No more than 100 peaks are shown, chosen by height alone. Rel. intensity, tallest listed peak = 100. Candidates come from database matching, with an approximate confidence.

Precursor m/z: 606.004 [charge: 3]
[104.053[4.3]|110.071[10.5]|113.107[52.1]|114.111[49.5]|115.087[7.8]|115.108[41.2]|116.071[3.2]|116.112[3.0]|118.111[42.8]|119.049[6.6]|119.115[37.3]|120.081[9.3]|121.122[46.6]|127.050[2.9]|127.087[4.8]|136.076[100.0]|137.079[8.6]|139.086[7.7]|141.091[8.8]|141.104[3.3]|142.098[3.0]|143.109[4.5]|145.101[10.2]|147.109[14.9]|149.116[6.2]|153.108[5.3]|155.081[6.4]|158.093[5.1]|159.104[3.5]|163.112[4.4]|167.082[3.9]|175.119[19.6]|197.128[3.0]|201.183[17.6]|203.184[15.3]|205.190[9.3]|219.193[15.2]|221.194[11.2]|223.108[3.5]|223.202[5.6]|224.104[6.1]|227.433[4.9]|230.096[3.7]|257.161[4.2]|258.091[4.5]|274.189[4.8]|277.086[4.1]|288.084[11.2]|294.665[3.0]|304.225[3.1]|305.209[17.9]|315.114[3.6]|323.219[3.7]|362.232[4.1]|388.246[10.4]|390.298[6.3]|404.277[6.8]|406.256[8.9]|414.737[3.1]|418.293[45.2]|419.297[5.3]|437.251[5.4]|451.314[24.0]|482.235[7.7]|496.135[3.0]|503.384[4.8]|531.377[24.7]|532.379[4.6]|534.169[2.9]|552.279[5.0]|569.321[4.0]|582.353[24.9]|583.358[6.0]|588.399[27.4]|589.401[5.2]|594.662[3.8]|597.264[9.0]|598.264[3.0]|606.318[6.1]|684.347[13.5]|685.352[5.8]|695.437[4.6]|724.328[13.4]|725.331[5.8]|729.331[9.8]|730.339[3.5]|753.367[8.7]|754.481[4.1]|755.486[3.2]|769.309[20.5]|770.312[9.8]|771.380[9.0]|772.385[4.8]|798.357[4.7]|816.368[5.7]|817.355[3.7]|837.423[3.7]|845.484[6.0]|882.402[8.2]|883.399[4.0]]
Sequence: (+304.21)-LLGPC(+57.02)M(+15.99)EIMK(+304.21)
ID confidence: 0.99
Mods: an iTRAQ 8-plex tag on the N-terminus, carbamidomethylation on C5, oxidation on M6 and an iTRAQ 8-plex tag on K10; Monoisotopic mass: 1814.9918 Da; Backbone bonds with an ion: 7 of 9; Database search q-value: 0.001; Neutral mass: 1814.990 Da
Fragment matches:
* 104.05 = Imm-M
* 113.11 = tag reporter
* 114.11 = tag reporter
* 115.11 = tag reporter
* 116.11 = tag reporter
* 118.11 = tag reporter
* 119.12 = tag reporter
* 121.12 = tag reporter
* 305.21 = tag ion
* 390.30 = a1
* 418.29 = b1
* 419.30 = b1 13C
* 451.31 = y1
* 503.38 = a2
* 531.38 = b2
* 532.38 = b2 13C
* 582.35 = y2
* 583.36 = y2 13C
* 588.40 = b3
* 589.40 = b3 13C
* 695.44 = y3
* 845.48 = b5

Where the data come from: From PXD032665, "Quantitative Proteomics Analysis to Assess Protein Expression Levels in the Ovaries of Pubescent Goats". Species: Capra hircus. The study compares ovarian protein abundance between prepubertal and pubertal goats of an indigenous breed to find proteins linked to puberty onset. Left ovaries from three prepubertal and three pubertal goats were labelled with iTRAQ, pooled and analysed together by LC-MS/MS. Conditions of this sample: strain: Anhui white goat; material: ovary; itraq mix: prepubertal and pubertal ovaries. The peptides come from proteins digested with trypsin. Instrument | Q Exactive HF.